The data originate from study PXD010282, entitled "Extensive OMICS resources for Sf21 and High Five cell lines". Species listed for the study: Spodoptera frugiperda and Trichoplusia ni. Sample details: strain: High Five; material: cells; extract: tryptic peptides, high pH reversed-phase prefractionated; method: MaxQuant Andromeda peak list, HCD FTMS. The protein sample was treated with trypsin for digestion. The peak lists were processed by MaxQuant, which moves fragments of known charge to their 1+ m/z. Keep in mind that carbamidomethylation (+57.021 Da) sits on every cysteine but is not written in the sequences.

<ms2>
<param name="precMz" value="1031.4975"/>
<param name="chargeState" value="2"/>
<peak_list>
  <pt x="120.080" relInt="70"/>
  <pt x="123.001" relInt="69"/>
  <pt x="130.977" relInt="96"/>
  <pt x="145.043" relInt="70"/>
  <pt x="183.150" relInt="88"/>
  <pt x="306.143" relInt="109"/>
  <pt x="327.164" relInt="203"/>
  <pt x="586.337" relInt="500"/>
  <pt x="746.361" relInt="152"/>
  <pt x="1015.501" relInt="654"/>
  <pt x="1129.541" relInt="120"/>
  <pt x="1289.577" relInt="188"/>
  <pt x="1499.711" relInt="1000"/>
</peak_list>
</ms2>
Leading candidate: SVSAFAPICNPTACPWGVK (highly likely)
Modified residues: only the fixed ones
Chemical formula: C92H140N24O26S2
Error: -0.4 ppm
Bond coverage: 6 of 18
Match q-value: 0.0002
Protein match: S-formylglutathione hydrolase (LOC113492641, A0A7E5VCK3)
Observed mass: 2060.980 Da
Fragment assignments:
1499.711  y13
1015.501  y9
586.337  y5
327.164  b4-H2O
1289.577  y11
746.361  y6
1129.541  y10
306.143  int(SAF)
120.080  imm. F